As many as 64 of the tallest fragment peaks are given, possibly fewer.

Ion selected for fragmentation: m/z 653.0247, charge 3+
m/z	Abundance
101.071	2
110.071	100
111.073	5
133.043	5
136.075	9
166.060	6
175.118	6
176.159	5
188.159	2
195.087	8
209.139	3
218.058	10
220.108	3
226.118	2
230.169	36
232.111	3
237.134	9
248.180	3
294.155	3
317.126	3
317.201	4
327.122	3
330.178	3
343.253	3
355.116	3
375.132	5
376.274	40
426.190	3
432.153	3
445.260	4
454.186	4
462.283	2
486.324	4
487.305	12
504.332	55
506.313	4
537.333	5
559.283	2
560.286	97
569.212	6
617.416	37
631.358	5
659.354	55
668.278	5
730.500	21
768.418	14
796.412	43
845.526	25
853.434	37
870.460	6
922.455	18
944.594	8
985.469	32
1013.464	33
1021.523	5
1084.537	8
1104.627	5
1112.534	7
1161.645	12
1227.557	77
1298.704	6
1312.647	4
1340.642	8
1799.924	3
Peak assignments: {"y1 +K(tmt)": 376.274, "y2 +Q": 504.332, "y3 +L": 617.416, "y4 +L": 730.500, "y5 +D": 845.526, "y6 +V": 944.594, "y7 +C(cam)": 1104.627, "y8 +G": 1161.645, "y9 +H": 1298.704, "b1 +(tmt)-S": 317.201, "b2 +Q": 445.260, "b3 +D": 560.286, "b4 +V": 659.354, "b5 +H": 796.412, "b6 +G": 853.434, "b7 +C(cam)": 1013.464, "b8 +V": 1112.534, "b9 +D": 1227.557, "b10 +L": 1340.642, "y2-H2O": 486.324, "y2-NH3": 487.305, "a4": 631.358, "a5": 768.418, "a7": 985.469, "a8": 1084.537, "a10": 1312.647, "int. HG": 195.087, "int. VH-CO": 209.139, "int. GC(cam)": 218.058, "int. VH": 237.134, "int. VHG": 294.155, "int. GC(cam)V": 317.126, "int. HGC(cam)": 355.116, "int. C(cam)VD": 375.132, "int. GC(cam)VD": 432.153, "int. VHGC(cam)": 454.186, "imm. Q": 101.071, "imm. H": 110.071, "imm. C(cam)": 133.043, "tag ion": 230.169, "imm. H 13C": 111.073}
Call: (tmt)-SQDVHGC(cam)VDLLQK(tmt)
Confidence: very strong
Molecular formula: C78[13C]8H143N21[15N]2O26S; Theoretical neutral mass: 1956.0504 Da; Precursor mass error: +0.9 ppm; Explained intensity: 89%; Protein match: FAD-dependent oxidoreductase (NEMVEDRAFT_v1g89573, A7RQ00); Taxon: Nematostella vectensis; Observed mass: 1956.052 Da

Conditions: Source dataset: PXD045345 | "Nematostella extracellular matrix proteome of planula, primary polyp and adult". The sample is from Nematostella vectensis. Sample conditions: material: decellularized mesoglea (extracellular matrix). Protein digestion was performed with trypsin. Spectrometer: Q Exactive.